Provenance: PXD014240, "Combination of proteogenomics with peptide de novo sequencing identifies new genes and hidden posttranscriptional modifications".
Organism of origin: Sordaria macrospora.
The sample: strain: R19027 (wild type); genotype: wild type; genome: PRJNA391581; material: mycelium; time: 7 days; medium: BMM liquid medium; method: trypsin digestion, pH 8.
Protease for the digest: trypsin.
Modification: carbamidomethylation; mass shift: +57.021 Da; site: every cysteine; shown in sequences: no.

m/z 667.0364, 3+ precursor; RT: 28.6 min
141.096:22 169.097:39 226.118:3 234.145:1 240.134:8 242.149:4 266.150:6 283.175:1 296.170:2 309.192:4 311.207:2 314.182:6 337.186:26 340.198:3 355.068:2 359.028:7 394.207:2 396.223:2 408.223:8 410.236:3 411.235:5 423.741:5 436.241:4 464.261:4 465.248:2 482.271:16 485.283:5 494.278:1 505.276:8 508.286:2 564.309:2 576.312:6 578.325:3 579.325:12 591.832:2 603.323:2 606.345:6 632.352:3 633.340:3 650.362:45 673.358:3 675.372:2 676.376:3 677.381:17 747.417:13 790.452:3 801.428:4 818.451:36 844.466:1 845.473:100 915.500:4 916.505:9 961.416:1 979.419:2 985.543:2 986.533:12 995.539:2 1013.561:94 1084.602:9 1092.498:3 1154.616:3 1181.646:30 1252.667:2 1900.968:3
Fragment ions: y2 +SK at 234.145, y4 +TT at 436.241, y6 +VA at 606.345, y7 +A at 677.381, y9 +PA at 845.473, y10 +A at 916.505, y11 +P at 1013.561, y12 +A at 1084.602, y13 +P at 1181.646, y15²⁺ +PA at 675.372, b3 +NKA at 314.182, b4 +P at 411.235, b5 +A at 482.271, b6 +P at 579.325, b7 +A at 650.362, b8 +P at 747.417, b9 +A at 818.451, b10 +P at 915.500, b11 +A at 986.533, b13 +PA at 1154.616, y11-H2O at 995.539, b2-NH3 at 226.118, b3-H2O at 296.170, b4-NH3 at 394.207, b5-H2O at 464.261, b5-NH3 at 465.248, b7-H2O at 632.352, b7-NH3 at 633.340, b9-NH3 at 801.428, a9 at 790.452, internal AP at 169.097, internal APA at 240.134, internal AAV at 242.149, internal PAP at 266.150, internal APAP at 337.186, internal PAPAA at 408.223, internal PAPAPA at 505.276
Potential peptides:
* NKAPAPAPAPAPAPAAVATTSK (99%)
Calculated monoisotopic mass: 1998.0898 Da
Bond coverage: 15 of 21
Source protein: General negative regulator of transcription subunit (SMACR_06280, A0A8S9A038)
Protein positions: 421-442
Precursor neutral mass: 1998.087 Da
Order not shown by the fragments: N1-A3, P14-A15, V17-A18, S21-K22